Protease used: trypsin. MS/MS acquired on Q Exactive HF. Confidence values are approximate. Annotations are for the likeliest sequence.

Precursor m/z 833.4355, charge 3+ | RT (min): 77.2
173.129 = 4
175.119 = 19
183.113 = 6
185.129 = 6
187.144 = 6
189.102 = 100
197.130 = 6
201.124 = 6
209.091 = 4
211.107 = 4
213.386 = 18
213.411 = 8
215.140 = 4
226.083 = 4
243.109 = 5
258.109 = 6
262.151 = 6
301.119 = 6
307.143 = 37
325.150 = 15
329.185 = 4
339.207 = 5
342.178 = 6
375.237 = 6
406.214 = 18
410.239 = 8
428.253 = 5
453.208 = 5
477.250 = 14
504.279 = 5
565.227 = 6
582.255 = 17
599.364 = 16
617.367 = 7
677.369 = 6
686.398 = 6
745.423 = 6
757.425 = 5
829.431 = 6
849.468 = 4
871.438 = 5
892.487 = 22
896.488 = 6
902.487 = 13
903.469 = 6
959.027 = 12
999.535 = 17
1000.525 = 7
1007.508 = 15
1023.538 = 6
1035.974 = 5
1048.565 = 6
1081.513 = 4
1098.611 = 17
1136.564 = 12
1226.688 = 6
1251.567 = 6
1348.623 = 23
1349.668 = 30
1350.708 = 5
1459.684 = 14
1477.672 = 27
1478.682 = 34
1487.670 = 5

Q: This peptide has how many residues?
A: 22 residues in total.

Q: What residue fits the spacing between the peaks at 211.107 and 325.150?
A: A difference of 114.043 is observed; it matches asparagine (N), residue mass 114.043.

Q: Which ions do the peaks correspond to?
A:
599.364  y5+
686.398  y6+ +S
757.425  y7+ +A
999.535  y9+ +NQ
1098.611  y10+ +V
1226.688  y11+ +K
902.487  y16++
959.027  y17++ +L
1023.538  y18++ +E
211.107  b2+ +(-17.03)-QV
325.150  b3+ +N
453.208  b4+ +Q
582.255  b5+ +E
871.438  b15++
307.143  b3-H2O+
565.227  b5-NH3+
183.113  a2+
342.178  internal-VNQ

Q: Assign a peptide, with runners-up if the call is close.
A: (-17.03)-QVNQELFDMALKVNQASPAQRK (99%)

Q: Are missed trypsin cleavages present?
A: Yes, 2: after K12 and R21.

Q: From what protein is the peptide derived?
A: Alpha-macroglobulin receptor-binding domain-containing protein (DPMN_187016, A0A9D4DN83), residues 245 to 266.